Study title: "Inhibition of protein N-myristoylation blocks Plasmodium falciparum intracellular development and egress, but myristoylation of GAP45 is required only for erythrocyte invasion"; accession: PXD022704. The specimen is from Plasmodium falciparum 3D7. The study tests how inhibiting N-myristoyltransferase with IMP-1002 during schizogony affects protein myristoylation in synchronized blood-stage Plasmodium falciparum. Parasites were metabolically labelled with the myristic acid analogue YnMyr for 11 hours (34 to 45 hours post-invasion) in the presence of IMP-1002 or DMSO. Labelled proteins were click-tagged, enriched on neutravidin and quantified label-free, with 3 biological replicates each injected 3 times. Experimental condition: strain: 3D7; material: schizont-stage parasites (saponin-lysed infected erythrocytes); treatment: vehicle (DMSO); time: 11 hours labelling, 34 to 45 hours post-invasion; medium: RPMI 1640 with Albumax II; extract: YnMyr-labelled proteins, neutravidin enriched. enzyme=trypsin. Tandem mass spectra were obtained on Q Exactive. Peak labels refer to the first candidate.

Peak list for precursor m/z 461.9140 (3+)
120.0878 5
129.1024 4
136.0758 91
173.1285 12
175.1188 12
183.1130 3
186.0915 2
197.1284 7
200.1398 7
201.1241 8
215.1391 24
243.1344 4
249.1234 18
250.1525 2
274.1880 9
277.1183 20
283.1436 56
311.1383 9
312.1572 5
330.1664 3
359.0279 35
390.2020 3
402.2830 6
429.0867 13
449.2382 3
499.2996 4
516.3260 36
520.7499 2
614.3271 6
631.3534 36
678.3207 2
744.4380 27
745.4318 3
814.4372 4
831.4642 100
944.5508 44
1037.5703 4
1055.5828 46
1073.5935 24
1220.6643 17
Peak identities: 831.4642: y7, 136.0758: immonium Y, 283.1436: a2, 1055.5828: y9-H2O, 944.5508: y8, 516.3260: y4, 631.3534: y5, 744.4380: y6, 1073.5935: y9, 215.1391: internal-EL-CO, 277.1183: internal-FE, 249.1234: internal-FE-CO, 1220.6643: y10, 175.1188: y1, 173.1285: internal-LS-CO, 274.1880: y2, 311.1383: b2, 201.1241: internal-LS, 614.3271: y5-NH3, 402.2830: y3, 312.1572: internal-ELS-H2O, 243.1344: internal-EL, 814.4372: y7-NH3, 499.2996: y4-NH3, 390.2020: internal-FEL, 330.1664: internal-ELS, 183.1130: internal-LS-H2O, 250.1525: y4-NH3++
Candidate: YFELSLDNKVR - very strong, 99%
Mods: none; Formula: C63H98N16O19; Precursor mass error: +0.5 ppm; Matched intensity: 88%; Bond coverage: 10 of 10; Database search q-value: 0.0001; Species: Plasmodium falciparum; Order not shown by the fragments: none